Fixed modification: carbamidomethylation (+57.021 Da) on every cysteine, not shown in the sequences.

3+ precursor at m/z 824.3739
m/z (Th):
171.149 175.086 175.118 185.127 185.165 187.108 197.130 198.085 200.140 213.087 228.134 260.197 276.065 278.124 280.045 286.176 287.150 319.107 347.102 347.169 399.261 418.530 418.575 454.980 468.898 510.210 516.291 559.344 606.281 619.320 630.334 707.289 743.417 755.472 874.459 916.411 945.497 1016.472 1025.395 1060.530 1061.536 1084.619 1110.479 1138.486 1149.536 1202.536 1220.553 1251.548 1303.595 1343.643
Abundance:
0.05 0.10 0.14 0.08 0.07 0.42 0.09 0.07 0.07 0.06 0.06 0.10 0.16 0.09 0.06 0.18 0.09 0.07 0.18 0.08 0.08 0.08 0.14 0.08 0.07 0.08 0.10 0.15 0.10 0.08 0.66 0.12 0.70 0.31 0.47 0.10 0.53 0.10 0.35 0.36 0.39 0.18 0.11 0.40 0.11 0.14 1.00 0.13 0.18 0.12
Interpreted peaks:
ion	m/z
y1 +R	175.12
y4 +NNL	516.29
y5 +N	630.33
y6 +I	743.42
y7 +M	874.46
y8 +A	945.50
y9 +D	1060.53
y10 +C	1220.55
b5	707.29
b8 +M(+15.99)GN	1025.40
b9 +L	1138.49
y10-18	1202.54
b2-17	287.15
a9	1110.48
NL-28 internal	200.14
NL internal	228.13
CD internal	276.07
NM(+15.99)G internal	319.11
CDA internal	347.10
y9 iso1	1061.54
Proposed sequence: FRECNM(+15.99)GNLICDAMINNNLR
Chance of being right: 99%
Not ruled out: none in contention
Molecular formula: C99H163N33O33S4
Calculated monoisotopic mass: 2470.0974 Da
Precursor mass error: +1.0 ppm
Share of listed intensity explained: 63%
Cleavages seen: 11 of 19
Precursor neutral mass: 2470.100 Da

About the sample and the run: Sample from Homo sapiens. Conditions of this sample: material: eutopic endometrial stromal cells; clinical group: control (no endometriosis); method: SILAC spike-in standard, Q Exactive LC-MS/MS. Protease for the digest: trypsin. Acquired with HCD fragmentation.